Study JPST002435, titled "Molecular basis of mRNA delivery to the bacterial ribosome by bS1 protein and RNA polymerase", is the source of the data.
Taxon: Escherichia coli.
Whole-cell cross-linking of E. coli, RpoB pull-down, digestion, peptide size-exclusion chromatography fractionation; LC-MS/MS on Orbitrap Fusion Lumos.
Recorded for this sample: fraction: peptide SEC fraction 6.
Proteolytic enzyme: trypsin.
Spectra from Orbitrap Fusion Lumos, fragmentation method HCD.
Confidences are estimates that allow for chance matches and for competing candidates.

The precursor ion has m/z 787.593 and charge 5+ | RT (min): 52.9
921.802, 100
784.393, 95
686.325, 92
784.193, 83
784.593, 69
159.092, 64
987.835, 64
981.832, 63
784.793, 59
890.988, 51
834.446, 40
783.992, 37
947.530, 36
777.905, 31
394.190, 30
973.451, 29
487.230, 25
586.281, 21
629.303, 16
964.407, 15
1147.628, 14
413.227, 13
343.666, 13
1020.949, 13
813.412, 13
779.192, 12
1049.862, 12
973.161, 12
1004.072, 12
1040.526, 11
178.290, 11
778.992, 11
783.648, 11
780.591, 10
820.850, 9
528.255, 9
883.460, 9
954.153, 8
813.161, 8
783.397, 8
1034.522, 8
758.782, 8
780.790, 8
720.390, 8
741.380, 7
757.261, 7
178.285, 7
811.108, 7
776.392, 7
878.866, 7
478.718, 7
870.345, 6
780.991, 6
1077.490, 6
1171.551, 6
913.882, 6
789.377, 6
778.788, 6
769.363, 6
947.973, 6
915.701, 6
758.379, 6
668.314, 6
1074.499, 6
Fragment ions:
imm(W) 159.092
y(6)++ 343.666
y(7)++ 394.190
y(3)+ 413.227
y(8)-NH3++ 478.718
y(8)++ 487.230
y(4)+ 528.255
y(10)++ 586.281
y(5)+ 629.303
y(6)-H2O+ 668.314
y(6)+ 686.325
b(12)++ 720.390
y(7)-H2O+ 769.363
b(13)++ 777.905
prec-H2O^5 783.992
prec-NH3^5 784.193
prec-NH3^5 13C 784.393
prec-NH3^5 13C2 784.593
prec-NH3^5 13C3 784.793
b(21)+++ 811.108
y(14)++ 820.850
b(14)++ 834.446
b(23)+++ 883.460
b(15)++ 890.988
y(16)++ 913.882
b(24)+++ 921.802
b(16)++ 947.530
b(25)+++ 954.153
y(17)++ 964.407
y(8)+ 973.451
b(26)+++ 987.835
b(17)++ 1004.072
y(18)++ 1020.949
b(27)+++ 1049.862
y(9)+ 1074.499
y(19)++ 1077.490
b(20)++ 1147.628
y(10)+ 1171.551
Matches:
1) RLPELMSLLRDDDILILTADHGC[Carbamidomethyl]DPTWTGTDHTR [almost certain]
Modified residues: carbamidomethylation on C23
Molecular formula: C168H269N49O56S2
Calculated mass: 3932.9149 Da
Matched intensity: 81%
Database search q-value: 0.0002
Protein match: Phosphopentomutase (deoB, P0A6K8)
Location: 328-361
Protein's organism: Escherichia coli